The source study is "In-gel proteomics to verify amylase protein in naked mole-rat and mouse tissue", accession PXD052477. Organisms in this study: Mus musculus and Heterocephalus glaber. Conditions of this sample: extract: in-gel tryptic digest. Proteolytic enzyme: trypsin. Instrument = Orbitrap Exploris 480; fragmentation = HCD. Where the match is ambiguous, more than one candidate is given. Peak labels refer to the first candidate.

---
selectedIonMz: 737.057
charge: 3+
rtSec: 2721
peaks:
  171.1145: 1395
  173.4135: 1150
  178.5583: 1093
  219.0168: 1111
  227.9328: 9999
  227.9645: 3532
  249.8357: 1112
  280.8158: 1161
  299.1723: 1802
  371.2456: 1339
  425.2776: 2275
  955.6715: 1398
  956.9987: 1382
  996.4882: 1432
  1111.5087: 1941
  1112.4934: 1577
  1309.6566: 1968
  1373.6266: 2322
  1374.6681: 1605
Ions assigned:
* 996.4882 = y9+
* 1111.5087 = y10+
* 1373.6266 = y12+
* 171.1145 = b2+
* 299.1723 = b3+
* 425.2776 = internal-PTLL
Proposed peptide: IGQPTLLLYVDAGSETM[Oxidation]TKR [90%]
Calculated monoisotopic mass: 2208.1460 Da; Matched intensity: 28%; From protein: Adenylate kinase isoenzyme 1 (Ak1, G5BLG1); Organism: Heterocephalus glaber; Precursor neutral mass: 2208.149 Da